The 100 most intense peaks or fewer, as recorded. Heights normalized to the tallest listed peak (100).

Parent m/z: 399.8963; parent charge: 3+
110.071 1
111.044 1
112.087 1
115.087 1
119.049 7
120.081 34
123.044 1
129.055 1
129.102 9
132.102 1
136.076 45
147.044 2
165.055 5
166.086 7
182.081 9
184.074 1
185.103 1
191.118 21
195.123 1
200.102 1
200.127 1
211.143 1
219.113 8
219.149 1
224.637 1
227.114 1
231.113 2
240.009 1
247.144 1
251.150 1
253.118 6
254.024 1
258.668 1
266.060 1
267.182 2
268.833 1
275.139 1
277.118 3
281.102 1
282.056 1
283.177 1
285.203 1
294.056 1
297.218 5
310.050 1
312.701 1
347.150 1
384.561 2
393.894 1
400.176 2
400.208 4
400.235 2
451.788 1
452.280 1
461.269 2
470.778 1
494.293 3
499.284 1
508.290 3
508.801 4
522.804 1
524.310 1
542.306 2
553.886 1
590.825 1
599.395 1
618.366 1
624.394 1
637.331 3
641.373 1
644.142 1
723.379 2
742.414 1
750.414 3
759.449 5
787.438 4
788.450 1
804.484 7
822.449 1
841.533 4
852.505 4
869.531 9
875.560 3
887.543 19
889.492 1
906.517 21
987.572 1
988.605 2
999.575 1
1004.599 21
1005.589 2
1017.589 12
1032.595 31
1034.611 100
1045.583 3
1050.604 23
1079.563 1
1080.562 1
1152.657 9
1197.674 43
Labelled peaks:
mz,ion
166.09,y1
637.33,y5
750.41,y6
906.52,y7
1034.61,y8
224.64,b3(2+)
804.48,b6
452.28,b7(2+)
1032.60,b8
277.12,y2-H2O
889.49,y7-NH3
1017.59,y8-NH3
508.80,y8-H2O(2+)
275.14,b2-NH3
508.29,b8-NH3(2+)
1004.60,a8
393.89,prec-H2O(3+)
1197.67,prec
285.20,internal-KR
112.09,imm. R-NH3
120.08,imm. F
136.08,imm. Y
Candidate: YKRISRVEF 0.99
PTMs: none
Error: +0.4 ppm
Matched intensity: 61%
Bond coverage: 7 of 8
Protein match: Aurora kinase A (AURKA, O14965)
Location: 338-346
Species: Homo sapiens
Order not shown by the fragments: S5-R6

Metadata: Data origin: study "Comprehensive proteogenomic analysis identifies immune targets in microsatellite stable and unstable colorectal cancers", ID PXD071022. Organism of origin: Homo sapiens. Recorded for this sample: material: primary tumor tissue (colon); clinical group: colorectal adenocarcinoma; extract: HLA class I peptides (W6/32 immunoprecipitation). The peptides were not produced by a protease digestion step. Which instrument? Orbitrap Ascend.